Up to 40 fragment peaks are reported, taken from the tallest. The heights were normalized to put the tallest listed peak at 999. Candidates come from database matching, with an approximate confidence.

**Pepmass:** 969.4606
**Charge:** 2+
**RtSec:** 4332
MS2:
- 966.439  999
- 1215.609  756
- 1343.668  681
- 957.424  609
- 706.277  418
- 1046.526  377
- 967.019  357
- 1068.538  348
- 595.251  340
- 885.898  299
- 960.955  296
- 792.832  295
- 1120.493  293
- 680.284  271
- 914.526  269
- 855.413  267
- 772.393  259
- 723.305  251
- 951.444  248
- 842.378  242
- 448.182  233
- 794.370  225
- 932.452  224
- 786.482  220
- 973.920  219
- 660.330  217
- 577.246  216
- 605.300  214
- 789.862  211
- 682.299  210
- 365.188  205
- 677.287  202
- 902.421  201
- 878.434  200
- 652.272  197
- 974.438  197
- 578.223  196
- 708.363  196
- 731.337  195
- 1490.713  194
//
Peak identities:
| m/z | ion |
|---|---|
| 365.188 | y3+ +M(ox)AK |
| 708.363 | y6+ +TEI |
| 855.413 | y7+ +F |
| 1068.538 | y9+ +VN |
| 1215.609 | y10+ +F |
| 1343.668 | y11+ +Q |
| 1490.713 | y12+ +F |
| 448.182 | b4+ |
| 595.251 | b5+ +F |
| 723.305 | b6+ +Q |
| 794.370 | y13-NH3++ |
| 577.246 | b5-H2O+ |
| 578.223 | b5-NH3+ |
| 706.277 | b6-NH3+ |
| 951.444 | b8-H2O+ |
| 960.955 | precursor-NH3++ |
Proposed sequence: AFDNFQFVNFTEIM(ox)AK
Probability: 80%
Also possible: AFDNFQFVNFTEIMSK (confidence 10%)

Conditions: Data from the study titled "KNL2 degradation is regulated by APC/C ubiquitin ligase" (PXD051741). The sample comes from Arabidopsis thaliana. Sample conditions: extract: IgG bead affinity purification, in-gel tryptic digest. The digesting enzyme was trypsin. These spectra were measured on maXis.